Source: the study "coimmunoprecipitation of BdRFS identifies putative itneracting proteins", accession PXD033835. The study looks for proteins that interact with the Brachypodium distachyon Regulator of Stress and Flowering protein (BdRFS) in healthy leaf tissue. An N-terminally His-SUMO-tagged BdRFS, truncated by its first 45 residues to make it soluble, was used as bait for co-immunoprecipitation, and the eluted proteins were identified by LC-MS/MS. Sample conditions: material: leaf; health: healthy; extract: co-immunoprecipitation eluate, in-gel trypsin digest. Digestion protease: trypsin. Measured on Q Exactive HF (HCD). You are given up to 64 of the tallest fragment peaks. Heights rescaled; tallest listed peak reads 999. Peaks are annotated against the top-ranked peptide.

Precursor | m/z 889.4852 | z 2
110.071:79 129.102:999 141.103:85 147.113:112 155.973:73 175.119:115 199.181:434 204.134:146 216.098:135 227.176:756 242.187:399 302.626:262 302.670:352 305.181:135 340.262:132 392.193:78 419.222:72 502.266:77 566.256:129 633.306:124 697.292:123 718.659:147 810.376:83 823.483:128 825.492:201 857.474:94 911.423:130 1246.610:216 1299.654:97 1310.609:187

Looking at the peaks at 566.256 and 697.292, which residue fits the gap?
The separation is 131.036, consistent with methionine (M) at residue mass 131.040.

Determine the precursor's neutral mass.
M = (m/z − 1.00728) × 2 = 1776.956 Da.

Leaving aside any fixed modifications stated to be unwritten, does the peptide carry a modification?
Yes. Modification entry: oxidation on M12.

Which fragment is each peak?
y1+ +K 147.113 | y2+ +G 204.134 | y3+ +T 305.181 | y4+ +N 419.222 | y5+ +M[Oxidation] 566.256 | y6+ +M 697.292 | y7+ +L 810.376 | y8+ +T 911.423 | y12+ 1310.609 | b2+ +IL 227.176 | b3+ +L 340.262 | y1-H2O+ 129.102 | y12-CH4SO+ 1246.610 | a2+ 199.181 | parent-CH4SO++ 857.474

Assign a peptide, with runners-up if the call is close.
ILLKGDNITLMM[Oxidation]NTGK
Probability correct: 90%
Not ruled out: ILLKGDNITLM[Oxidation]MNTGK - 10%
The site of the modification is ambiguous.

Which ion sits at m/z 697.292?
The ion y6+ accounts for m/z 697.292: the last 6 residues (MMNTGK), charge 1+.